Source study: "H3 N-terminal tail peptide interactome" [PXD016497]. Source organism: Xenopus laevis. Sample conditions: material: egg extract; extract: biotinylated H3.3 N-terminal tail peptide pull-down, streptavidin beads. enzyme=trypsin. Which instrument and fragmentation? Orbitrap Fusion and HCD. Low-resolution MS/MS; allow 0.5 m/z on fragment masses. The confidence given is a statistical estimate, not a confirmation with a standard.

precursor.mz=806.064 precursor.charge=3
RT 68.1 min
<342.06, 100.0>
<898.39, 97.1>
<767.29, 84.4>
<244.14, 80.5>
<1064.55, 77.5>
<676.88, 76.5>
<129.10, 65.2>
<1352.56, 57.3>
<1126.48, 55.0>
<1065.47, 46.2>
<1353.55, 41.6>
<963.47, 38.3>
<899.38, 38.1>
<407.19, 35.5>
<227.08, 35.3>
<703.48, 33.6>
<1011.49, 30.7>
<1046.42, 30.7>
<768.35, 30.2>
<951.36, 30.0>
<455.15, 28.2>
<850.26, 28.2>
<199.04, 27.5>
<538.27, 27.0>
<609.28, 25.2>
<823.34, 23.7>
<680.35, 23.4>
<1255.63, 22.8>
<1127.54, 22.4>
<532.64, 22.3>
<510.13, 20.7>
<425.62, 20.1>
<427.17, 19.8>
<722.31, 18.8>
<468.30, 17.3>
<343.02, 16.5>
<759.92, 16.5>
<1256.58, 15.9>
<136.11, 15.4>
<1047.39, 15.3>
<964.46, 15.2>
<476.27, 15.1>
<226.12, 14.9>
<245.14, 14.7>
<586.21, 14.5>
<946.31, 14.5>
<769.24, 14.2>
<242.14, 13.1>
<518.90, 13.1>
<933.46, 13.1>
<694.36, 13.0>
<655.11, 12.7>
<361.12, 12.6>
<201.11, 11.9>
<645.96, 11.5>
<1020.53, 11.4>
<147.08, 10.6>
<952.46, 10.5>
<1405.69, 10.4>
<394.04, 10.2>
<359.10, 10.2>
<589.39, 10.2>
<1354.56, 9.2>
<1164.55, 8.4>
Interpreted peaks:
147.08	y1
244.14	y2
407.19	y3
538.27	y4
609.28	y5
680.35	y6
767.29	y7
898.39	y8
1011.49	y9
1126.48	y10
1255.63	y11
1352.56	y12
676.88	y12++
242.14	b2
850.26	b7
425.62	b7++
963.47	b8
1064.55	b9
645.96	b11++
1405.69	b12
703.48	b12++
759.92	b13++
129.10	y1-H2O
226.12	y2-H2O
227.08	y2-NH3
694.36	b12-H2O++
136.11	Imm-Y
768.35	y7 isotope
899.38	y8 isotope
964.46	b8 isotope
1065.47	b9 isotope
1127.54	y10 isotope
1256.58	y11 isotope
1353.55	y12 isotope
Peptide: LKSKYDDITPEDIMSAAMYPK
How sure: 0.99
PTMs: none
Elemental formula: C107H170N24O35S2
Theoretical neutral mass: 2415.1702 Da
Matched intensity: 68%
Backbone bonds with an ion: 15 of 20
Source protein: Pyruvate carboxylase (LOC108715122, A0A1L8GCZ4)
Observed mass: 2415.170 Da
Order not fixed by the main ion series: L1-K2, S3-D7